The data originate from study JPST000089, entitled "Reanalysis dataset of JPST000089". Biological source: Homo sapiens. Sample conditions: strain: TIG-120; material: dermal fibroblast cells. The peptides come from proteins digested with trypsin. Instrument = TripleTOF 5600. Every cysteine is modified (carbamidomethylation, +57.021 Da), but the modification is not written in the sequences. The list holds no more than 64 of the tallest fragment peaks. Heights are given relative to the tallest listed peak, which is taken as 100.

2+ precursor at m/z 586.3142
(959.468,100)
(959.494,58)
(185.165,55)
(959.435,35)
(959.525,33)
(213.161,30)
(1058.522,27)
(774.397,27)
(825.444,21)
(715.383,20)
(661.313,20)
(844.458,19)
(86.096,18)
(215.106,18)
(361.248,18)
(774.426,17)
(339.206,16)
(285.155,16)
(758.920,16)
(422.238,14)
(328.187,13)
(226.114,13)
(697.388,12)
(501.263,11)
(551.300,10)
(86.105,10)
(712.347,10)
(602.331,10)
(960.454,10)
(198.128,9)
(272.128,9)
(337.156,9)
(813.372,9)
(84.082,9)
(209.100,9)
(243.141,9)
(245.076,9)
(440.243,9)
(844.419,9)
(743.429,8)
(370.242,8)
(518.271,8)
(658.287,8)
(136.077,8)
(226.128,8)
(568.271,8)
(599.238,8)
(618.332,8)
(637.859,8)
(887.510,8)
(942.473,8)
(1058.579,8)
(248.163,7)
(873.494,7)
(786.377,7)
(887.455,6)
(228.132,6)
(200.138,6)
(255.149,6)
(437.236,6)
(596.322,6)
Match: LVDEEPQLTK (very high, 98%)
Modified residues: none
Formula: C51H86N12O19
Calculated mass: 1170.6132 Da
Intensity explained: 36%
Cleavages seen: 5 of 9
Neutral mass: 1170.614 Da
Order not shown by the fragments: E4-Q7, T9-K10
Ion assignments: imm. K-17 at 84.082; imm. L/I at 86.096; a2 at 185.165; b2 at 213.161; y2 at 248.163; b3 at 328.187; int(PQL) at 339.206; y3 at 361.248; b5-18 at 568.271; y6-18 at 697.388; y7 at 844.458; y8 at 959.468; y9 at 1058.522